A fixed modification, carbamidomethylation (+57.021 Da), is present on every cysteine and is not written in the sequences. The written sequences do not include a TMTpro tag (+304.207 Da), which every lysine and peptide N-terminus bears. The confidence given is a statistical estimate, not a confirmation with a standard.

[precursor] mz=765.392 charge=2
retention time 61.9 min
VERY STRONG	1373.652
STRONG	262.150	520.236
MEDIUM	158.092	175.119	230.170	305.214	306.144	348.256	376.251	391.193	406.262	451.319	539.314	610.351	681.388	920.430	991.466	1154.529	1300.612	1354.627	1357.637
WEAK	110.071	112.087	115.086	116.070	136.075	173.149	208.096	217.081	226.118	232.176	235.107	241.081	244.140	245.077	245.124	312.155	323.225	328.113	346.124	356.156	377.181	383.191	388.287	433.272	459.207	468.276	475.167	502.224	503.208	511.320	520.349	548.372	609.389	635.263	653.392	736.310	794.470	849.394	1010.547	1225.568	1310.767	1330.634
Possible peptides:
* AYAALTDEESR (confident, 99%)
Elemental formula: C59[13C]7H105N15[15N]2O24; Monoisotopic mass: 1528.7694 Da; Intensity explained: 54%; Taxon: Mus musculus; Precursor neutral mass: 1528.769 Da; Stretches of unproven order: none
Ions assigned: imm(R-NH3) (112.09); imm(Y) (136.08); y1-NH3 (158.09); y1 (175.12); internal-TD (217.08); internal-YA (235.11); y2-H2O (244.14); internal-DE (245.08); y2-NH3 (245.12); y2 (262.15); tag ion (305.21); internal-YAA (306.14); internal-TDE-H2O (328.11); internal-TDE (346.12); a1 (348.26); b1 (376.25); y3 (391.19); internal-LTDE (459.21); internal-TDEE (475.17); y4-H2O (502.22); y4-NH3 (503.21); a2 (511.32); y4 (520.24); b2 (539.31); b3 (610.35); y5 (635.26); a4 (653.39); b4 (681.39); y6 (736.31); b5 (794.47); y7 (849.39); y8 (920.43); y9 (991.47); b7 (1010.55); y10 (1154.53)

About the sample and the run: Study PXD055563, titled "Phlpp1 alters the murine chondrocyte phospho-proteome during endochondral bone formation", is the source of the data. Sample source (organism): Mus musculus. The protease here was trypsin. Acquired on Orbitrap Fusion Lumos.